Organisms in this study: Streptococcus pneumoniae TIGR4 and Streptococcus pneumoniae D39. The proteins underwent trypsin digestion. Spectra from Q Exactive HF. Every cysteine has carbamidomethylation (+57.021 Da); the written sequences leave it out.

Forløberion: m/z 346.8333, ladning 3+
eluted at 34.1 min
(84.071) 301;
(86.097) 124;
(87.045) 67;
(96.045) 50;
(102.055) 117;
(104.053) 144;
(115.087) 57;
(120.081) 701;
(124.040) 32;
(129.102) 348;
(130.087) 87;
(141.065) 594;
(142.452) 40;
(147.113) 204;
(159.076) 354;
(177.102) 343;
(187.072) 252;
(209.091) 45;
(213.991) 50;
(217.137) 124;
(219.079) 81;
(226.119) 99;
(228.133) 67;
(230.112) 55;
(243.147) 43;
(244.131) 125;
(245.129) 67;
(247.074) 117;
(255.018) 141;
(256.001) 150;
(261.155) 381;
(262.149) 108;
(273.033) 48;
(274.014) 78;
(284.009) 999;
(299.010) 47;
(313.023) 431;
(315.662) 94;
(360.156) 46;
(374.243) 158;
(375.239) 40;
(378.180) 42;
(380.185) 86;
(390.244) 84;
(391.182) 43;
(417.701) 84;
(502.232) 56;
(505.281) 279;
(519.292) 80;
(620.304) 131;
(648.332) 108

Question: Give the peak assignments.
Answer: 102.055 [immonium E]; 120.081 [immonium F]; 129.102 [y1-18]; 130.087 [y1-17]; 147.113 [y1]; 177.102 [a2]; 315.662 [y5-18^2]; 380.185 [y6-18^2]; 390.244 [y3]; 417.701 [y7^2]; 519.292 [y4]; 648.332 [y5]

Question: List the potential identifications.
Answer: GFGEEESRK
Reliability: 0.99